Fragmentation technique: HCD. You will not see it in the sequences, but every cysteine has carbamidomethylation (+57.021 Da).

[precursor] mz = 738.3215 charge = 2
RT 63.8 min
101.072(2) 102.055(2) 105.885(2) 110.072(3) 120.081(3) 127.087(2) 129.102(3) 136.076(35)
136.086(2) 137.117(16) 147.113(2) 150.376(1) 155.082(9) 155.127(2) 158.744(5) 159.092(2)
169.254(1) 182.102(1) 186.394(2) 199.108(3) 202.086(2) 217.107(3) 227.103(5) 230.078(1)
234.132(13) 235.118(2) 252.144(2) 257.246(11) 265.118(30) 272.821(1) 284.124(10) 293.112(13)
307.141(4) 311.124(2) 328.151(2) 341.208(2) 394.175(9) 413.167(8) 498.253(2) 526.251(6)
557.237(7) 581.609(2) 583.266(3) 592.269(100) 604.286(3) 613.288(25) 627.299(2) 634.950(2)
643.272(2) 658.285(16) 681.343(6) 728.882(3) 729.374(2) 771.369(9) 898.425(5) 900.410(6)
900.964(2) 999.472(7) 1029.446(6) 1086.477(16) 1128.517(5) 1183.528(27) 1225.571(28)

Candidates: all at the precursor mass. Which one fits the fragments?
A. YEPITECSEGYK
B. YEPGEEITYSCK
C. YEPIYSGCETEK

B (YEPGEEITYSCK). Matches among the b and y ions: 7 for A, 12 for B and 5 for C.

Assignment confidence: 99%
Assignments: imm. E at 102.055, int. PG-CO at 127.087, y1-H2O at 129.102, imm. Y at 136.076, y1 at 147.113, int. PG at 155.082, int. EP-CO at 199.108, int. EP at 227.103, a2 at 265.118, int. EPG at 284.124, b2 at 293.112, y2 at 307.141, y3 at 394.175, int. EPGE at 413.167, int. PGEEI at 526.251, y4 at 557.237, y10-H2O++ at 583.266, y10++ at 592.269, int. PGEEIT at 627.299, y5 at 658.285, y6 at 771.369, y7 at 900.410, y8 at 1029.446, y9 at 1086.477, y10 at 1183.528